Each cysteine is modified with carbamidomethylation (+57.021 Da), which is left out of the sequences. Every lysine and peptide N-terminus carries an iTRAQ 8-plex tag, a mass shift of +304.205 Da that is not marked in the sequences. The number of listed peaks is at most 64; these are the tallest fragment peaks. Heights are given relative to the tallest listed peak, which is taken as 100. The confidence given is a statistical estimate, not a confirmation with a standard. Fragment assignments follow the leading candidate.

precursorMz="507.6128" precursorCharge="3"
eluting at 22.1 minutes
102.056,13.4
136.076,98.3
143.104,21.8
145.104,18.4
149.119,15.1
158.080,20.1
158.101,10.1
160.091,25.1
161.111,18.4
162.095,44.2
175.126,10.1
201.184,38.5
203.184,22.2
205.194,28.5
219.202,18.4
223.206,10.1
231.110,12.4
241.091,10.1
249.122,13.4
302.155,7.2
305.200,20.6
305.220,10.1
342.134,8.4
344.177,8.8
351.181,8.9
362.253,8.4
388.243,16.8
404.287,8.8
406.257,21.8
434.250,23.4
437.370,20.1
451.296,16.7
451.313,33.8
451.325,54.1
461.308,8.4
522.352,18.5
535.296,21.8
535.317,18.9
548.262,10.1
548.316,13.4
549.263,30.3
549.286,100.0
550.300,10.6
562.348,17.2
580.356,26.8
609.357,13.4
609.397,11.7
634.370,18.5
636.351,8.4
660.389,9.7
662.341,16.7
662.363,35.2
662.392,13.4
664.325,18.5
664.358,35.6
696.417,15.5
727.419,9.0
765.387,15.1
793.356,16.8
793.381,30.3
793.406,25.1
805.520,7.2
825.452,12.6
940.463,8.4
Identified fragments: [(451.313, "y1 +K"), (522.352, "y2 +A"), (609.397, "y3 +S"), (305.200, "y3^2+"), (696.417, "y4 +S"), (434.250, "b1 +E"), (549.286, "b2 +D"), (662.363, "b3 +I"), (535.296, "y7-H2O^2+"), (406.257, "a1"), (634.370, "a3"), (102.056, "Imm-E"), (136.076, "Imm-Y")]
Top candidate: EDIYSSAK (confidence 0.99)
PTMs: only the fixed ones
Calculated monoisotopic mass: 1519.8343 Da
Intensity explained: 33%
Cleavages seen: 7 of 7
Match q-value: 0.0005
Taxon: Felis catus
Stretches of unproven order: none

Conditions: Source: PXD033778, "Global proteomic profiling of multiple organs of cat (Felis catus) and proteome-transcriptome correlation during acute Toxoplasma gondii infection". Taxon: Felis catus. Tissue lysed in urea/thiourea, trypsin digestion, 8-plex iTRAQ labelling, SCX into 20 fractions, nanoLC on C18, TripleTOF 5600 data-dependent acquisition. Sample details: time: 7 days post-infection. The proteins underwent trypsin digestion. The spectra were recorded on TripleTOF 5600.